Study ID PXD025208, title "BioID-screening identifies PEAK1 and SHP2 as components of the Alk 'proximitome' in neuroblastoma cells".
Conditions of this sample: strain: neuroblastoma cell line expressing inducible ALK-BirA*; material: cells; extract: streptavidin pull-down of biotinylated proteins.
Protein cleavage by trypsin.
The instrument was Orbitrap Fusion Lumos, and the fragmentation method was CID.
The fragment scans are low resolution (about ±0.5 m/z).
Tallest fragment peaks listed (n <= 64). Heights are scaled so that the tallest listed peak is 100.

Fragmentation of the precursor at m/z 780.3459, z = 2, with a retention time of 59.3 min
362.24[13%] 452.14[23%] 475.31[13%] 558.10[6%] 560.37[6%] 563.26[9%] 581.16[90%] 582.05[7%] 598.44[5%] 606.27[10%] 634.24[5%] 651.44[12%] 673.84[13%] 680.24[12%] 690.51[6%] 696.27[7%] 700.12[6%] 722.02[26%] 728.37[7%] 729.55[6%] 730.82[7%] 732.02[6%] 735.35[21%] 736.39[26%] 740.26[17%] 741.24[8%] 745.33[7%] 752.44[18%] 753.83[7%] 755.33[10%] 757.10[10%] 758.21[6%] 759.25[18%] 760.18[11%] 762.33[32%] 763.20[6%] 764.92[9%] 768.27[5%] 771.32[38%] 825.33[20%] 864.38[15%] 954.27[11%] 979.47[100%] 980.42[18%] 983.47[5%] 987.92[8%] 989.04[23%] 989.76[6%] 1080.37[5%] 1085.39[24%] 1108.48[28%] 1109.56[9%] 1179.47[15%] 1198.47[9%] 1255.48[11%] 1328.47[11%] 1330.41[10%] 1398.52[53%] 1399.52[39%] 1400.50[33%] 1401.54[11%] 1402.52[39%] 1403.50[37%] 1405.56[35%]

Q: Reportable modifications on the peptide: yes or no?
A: Yes. To be listed: a TMTpro tag on the N-terminus and methylthio (MMTS) blocking on C9.

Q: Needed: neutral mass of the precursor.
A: 1558.677 Da = 2 × (m/z − 1.00728).

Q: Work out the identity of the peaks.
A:
362.24  b1
452.14  y4
475.31  b2
563.26  y5-18
581.16  y5
582.05  y5 M+1
606.27  b3
696.27  y6
735.35  b4
771.32  precursor-18^2
825.33  y7
864.38  b5
954.27  y8
979.47  b6
980.42  b6 M+1
1085.39  y9
1108.48  b7
1109.56  b7 M+1
1179.47  b8
1198.47  y10
1328.47  b9

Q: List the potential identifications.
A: {"[+304.2071]-GIMEEDEAC[+45.9877]GR": "99%"}

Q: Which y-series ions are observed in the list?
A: y4, y5, y6, y7, y8, y9 and y10.